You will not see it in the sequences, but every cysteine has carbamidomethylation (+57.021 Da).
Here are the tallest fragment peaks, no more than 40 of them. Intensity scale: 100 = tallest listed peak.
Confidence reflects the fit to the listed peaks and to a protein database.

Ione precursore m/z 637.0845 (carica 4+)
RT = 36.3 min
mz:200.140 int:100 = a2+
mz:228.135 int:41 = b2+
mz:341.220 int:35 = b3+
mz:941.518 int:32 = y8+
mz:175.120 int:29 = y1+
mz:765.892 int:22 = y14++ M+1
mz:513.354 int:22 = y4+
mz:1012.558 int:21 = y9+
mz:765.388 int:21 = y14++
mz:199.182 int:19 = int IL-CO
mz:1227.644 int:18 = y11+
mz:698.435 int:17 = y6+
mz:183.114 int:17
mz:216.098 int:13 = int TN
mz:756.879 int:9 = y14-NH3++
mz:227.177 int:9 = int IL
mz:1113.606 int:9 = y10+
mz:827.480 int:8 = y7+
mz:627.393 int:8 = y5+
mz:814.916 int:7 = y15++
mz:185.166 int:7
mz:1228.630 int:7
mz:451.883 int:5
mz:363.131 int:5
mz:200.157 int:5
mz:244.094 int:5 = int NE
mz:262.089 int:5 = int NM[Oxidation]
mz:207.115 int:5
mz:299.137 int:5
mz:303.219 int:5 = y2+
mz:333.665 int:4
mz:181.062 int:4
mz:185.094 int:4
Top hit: NILITTNM[Oxidation]VSSQNTANEANPLKR 99%
Modifications: oxidation on M8; Formula: C105H181N33O38S; Monoisotopic mass: 2544.2966 Da; Mass error: +4.8 ppm; Taxon: Homo sapiens; Observed mass: 2544.309 Da; Stretches of unproven order: N1-I2, I4-M8, S10-Q12, P20-L21

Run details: Species: Homo sapiens. The peptides result from digestion with trypsin. Acquisition details: instrument Q Exactive, fragmentation HCD.